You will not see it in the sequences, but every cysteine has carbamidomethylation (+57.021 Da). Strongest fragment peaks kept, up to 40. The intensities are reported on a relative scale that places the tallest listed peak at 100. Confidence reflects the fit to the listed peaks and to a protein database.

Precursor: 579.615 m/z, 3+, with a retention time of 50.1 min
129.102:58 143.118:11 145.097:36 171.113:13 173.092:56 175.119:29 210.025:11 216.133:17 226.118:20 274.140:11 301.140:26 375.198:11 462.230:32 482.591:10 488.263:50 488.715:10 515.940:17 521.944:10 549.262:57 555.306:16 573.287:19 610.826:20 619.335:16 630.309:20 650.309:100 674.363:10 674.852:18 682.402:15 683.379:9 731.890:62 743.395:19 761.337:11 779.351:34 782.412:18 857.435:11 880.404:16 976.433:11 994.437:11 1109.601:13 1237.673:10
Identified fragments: 143.118 is GI-CO internal; 171.113 is GI internal; 173.092 is b3 2+; 175.119 is y1; 216.133 is b2; 375.198 is y3; 462.230 is y4; 488.715 is y9-H2O 2+; 549.262 is y5; 573.287 is b5; 630.309 is b6; 650.309 is y6; 743.395 is b7; 761.337 is y7-H2O; 779.351 is y7; 857.435 is b8; 880.404 is y8; 976.433 is y9-H2O; 994.437 is y9
Plausible peptides:
1. SKEEVGINTETSSAER (prob. 99%)
PTMs: none
Formula: C69H117N21O31
Explained intensity: 52%
Backbone bonds with an ion: 12 of 15
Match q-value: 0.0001
Species: Homo sapiens
Measured neutral mass: 1735.823 Da
Order not fixed by the main ion series: S1-K2, E4-V5, A14-E15

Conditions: The study's record names Homo sapiens and Mus musculus. Enzyme: trypsin. Acquisition was done on Q Exactive.